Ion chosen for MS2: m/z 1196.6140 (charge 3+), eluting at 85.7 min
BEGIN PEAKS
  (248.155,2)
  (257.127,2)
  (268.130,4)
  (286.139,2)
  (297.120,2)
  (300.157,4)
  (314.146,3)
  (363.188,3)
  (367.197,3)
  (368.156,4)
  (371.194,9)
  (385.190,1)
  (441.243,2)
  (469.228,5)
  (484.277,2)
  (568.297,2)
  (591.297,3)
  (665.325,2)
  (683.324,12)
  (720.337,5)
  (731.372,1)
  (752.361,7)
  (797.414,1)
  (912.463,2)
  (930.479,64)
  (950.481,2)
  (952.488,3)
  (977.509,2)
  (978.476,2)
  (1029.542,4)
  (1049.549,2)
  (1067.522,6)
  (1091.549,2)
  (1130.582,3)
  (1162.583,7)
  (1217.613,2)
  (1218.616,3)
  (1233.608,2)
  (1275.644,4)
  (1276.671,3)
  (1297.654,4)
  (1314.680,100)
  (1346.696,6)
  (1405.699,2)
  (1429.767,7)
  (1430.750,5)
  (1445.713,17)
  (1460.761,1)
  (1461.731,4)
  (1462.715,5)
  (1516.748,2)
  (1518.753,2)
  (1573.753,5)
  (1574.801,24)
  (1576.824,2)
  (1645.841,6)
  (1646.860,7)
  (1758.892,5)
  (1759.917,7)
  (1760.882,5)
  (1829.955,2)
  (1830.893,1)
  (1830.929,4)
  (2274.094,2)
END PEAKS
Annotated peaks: y3 +DTK = 363.188, y5 +EV = 591.297, y6 +E = 720.337, y8 +PI = 930.479, y9 +V = 1029.542, y10 +T = 1130.582, y11 +S = 1217.613, y12 +P = 1314.680, y13 +M = 1445.713, y14 +A = 1516.748, y15 +G = 1573.753, y17 +NA = 1758.892, b3 +AVE = 300.157, b4 +A = 371.194, b5 +I = 484.277, b8 +NAQ = 797.414, b12 = 1233.608, b13 +I = 1346.696, b14 +D = 1461.731, b14^2 = 731.372, b15 +I = 1574.801, b16 +A = 1645.841, b18 +IA = 1829.955, y8-18 = 912.463, y12-17 = 1297.654, b10-17 = 950.481, internal PST-18 = 268.130, internal PST = 286.139, internal NAQ = 314.146, internal PIEE = 469.228, internal PIEEV = 568.297, internal PIEEVD = 683.324, y11 isotope = 1218.616
First choice: AVEAINAQGIEHIDIAIANAGAMPSTVPIEEVDTK, very strong
Mods: none
Formula: C155H255N41O54S
Error: +0.4 ppm
Intensity explained: 75%
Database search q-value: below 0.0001
Order not shown by the fragments: A1-E3, N6-Q8, G9-H12, I17-A18, N19-A20, P28-I29, E31-V32, D33-K35

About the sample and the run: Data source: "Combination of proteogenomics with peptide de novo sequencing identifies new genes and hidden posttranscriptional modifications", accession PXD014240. The sample was sourced from Sordaria macrospora. Sample details: strain: R19027 (wild type); genotype: wild type; genome: PRJNA391581; material: mycelium; time: 7 days; medium: BMM liquid medium; method: trypsin digestion, pH 8. Digestion enzyme: trypsin.